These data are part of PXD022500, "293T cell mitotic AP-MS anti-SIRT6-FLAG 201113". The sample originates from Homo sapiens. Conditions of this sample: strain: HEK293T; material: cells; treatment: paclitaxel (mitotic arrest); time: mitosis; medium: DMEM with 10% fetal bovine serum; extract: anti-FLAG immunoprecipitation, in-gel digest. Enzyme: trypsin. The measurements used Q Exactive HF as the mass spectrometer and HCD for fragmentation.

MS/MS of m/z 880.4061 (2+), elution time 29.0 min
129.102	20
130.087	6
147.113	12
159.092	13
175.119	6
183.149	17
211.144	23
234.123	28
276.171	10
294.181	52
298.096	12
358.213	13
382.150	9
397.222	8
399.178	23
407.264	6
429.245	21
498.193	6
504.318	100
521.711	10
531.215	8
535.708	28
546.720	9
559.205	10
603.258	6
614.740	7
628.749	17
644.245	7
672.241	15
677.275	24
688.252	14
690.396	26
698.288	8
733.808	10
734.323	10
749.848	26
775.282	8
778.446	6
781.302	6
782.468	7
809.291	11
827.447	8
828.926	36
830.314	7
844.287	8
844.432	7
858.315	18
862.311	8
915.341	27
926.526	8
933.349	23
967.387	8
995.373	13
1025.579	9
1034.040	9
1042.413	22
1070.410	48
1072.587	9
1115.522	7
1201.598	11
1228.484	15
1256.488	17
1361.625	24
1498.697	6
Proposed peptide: (cam)-GFHC(cam)ESSAHWPIFK
Confidence in the match: more likely than not
Could also be: none
Neutral mass: 1758.798 Da
Identified fragments:
- 147.113: y1
- 294.181: y2
- 407.264: y3
- 504.318: y4
- 690.396: y5
- 827.447: y6
- 1201.598: y10
- 1361.625: y11
- 1498.697: y12
- 749.848: y12^2+
- 399.178: b3
- 559.205: b4
- 688.252: b5
- 775.282: b6
- 862.311: b7
- 933.349: b8
- 1070.410: b9
- 535.708: b9^2+
- 1256.488: b10
- 628.749: b10^2+
- 677.275: b11^2+
- 129.102: y1-H2O
- 130.087: y1-NH3
- 276.171: y2-H2O
- 915.341: b8-H2O
- 234.123: a2
- 531.215: a4
- 1042.413: a9
- 183.149: internal PI-CO
- 211.144: internal PI
- 298.096: internal HC(cam)
- 358.213: internal PIF
- 397.222: internal WPI
- 159.092: Imm-W